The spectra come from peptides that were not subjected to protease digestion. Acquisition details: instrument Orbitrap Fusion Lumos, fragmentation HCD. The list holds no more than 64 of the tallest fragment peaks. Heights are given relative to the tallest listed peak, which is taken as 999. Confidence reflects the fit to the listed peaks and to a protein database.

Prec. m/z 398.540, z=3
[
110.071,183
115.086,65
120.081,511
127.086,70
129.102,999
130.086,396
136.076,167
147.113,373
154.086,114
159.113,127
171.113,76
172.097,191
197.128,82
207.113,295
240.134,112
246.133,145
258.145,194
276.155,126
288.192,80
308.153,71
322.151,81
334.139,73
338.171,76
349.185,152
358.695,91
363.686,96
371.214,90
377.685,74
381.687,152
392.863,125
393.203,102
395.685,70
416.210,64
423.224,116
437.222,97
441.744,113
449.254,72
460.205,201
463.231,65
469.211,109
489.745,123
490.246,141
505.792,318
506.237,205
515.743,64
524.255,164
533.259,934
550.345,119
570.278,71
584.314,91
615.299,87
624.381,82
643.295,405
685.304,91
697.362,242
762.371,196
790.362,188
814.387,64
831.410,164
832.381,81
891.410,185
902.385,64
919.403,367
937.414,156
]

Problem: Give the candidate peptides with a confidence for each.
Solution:
* KSFDRHFEK	very strong

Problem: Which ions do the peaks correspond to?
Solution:
y1: 147.11
y2: 276.16
y3: 423.22
y5^2: 358.70
y6: 831.41
y6^2: 416.21
y7^2: 489.75
y8^2: 533.26
b8^2: 524.26
y1-H2O: 129.10
y1-NH3: 130.09
y2-H2O: 258.15
y6-NH3: 814.39
b6-NH3^2: 377.69
b8-NH3^2: 515.74
precursor-NH3^3: 392.86
int SFDR: 506.24
int RHFE: 570.28
imm H: 110.07
imm F: 120.08
y7^2 isotope: 490.25

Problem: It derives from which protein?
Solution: Apolipoprotein B-100 (APOB, P04114), residues 3202 to 3210.

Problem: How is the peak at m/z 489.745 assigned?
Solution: Peak at m/z 489.745, assigned y7^2: the last 7 residues (FDRHFEK), charge 2+.

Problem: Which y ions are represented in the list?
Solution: y1, y2, y3, y5, y6, y7 and y8.

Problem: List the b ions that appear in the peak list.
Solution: b8.